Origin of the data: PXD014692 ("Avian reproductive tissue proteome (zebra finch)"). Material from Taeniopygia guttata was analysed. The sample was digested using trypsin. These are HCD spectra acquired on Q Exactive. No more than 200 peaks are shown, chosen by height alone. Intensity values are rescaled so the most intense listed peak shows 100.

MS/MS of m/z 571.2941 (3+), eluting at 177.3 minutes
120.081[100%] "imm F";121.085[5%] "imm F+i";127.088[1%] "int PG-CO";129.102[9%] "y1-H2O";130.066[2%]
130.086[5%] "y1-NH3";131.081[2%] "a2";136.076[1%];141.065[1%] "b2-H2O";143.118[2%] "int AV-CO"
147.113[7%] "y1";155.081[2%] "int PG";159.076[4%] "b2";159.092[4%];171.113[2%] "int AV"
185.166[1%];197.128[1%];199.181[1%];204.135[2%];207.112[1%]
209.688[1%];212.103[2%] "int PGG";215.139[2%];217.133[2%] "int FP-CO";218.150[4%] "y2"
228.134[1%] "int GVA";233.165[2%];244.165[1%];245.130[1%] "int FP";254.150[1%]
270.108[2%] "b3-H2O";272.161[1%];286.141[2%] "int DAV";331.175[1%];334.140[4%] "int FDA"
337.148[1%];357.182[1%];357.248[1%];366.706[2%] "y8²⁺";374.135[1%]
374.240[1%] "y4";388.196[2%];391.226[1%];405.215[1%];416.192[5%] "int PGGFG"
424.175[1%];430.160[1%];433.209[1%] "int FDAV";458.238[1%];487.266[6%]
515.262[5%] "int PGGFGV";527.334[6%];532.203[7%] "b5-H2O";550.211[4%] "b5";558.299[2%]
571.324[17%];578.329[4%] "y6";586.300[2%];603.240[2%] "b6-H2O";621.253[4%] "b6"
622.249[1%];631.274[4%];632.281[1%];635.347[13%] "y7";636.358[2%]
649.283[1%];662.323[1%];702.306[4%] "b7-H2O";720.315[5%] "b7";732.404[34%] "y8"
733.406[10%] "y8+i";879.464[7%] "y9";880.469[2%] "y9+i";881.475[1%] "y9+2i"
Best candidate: ASEFDAVIFPGGFGVAK
ID confidence: almost certain, 99%
Mods: none | Chemical formula: C81H118N18O23 | Cleavages seen: 11 of 16 | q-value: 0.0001 | Source protein: Glutamine amidotransferase-like class 1 domain-containing protein 3A, mitochondrial (LOC100222462, H0ZQN2) | Position in protein: 84-100